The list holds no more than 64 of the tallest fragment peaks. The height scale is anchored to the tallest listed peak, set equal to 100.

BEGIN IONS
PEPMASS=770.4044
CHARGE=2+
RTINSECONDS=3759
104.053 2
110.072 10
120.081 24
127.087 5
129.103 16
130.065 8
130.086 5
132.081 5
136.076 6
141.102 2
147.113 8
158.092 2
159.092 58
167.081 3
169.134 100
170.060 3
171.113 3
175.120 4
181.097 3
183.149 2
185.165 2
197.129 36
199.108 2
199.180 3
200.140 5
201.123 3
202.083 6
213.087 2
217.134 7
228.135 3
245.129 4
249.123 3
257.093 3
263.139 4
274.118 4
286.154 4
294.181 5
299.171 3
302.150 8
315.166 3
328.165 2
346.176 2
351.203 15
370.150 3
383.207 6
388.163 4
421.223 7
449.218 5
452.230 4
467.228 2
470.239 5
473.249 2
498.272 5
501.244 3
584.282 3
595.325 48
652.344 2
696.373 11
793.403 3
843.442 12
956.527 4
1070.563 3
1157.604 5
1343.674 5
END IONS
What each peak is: 147.113 = y1, 294.181 = y2, 351.203 = y3, 498.272 = y4, 595.325 = y5, 696.373 = y6, 843.442 = y7, 956.527 = y8, 1070.563 = y9, 1157.604 = y10, 1343.674 = y11, 197.129 = b2, 383.207 = b3, 470.239 = b4, 584.282 = b5, 129.103 = y1-H2O, 130.086 = y1-NH3, 452.230 = b4-H2O, 169.134 = a2, 171.113 = int. TP-CO, 181.097 = int. TP-H2O, 199.108 = int. TP, 200.140 = int. NI-CO, 202.083 = int. SN, 217.134 = int. PF-CO, 228.135 = int. NI, 245.129 = int. PF, 249.123 = int. FT, 274.118 = int. WS, 286.154 = int. VW, 302.150 = int. PFG, 315.166 = int. SNI, 328.165 = int. FTP-H2O, 346.176 = int. FTP, 370.150 = int. WSN-H2O, 388.163 = int. WSN, 449.218 = int. PFGF, 501.244 = int. WSNI, 120.081 = imm. F, 159.092 = imm. W
Peptide candidates:
- PVWSNIFTPFGFK (prob. 99%)
Elemental formula: C78H106N16O17; Calculated monoisotopic mass: 1538.7922 Da; Matched intensity: 84%; Backbone bonds with an ion: 11 of 12; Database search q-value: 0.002; Observed mass: 1538.794 Da; Residues the ladder does not order: P1-V2

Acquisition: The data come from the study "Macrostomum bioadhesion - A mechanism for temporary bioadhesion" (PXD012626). Taxonomy: Macrostomum lignano. Recorded for this sample: strain: DV1. Proteolysis was carried out with trypsin. Instrument used: Q Exactive. Fragmentation used: HCD.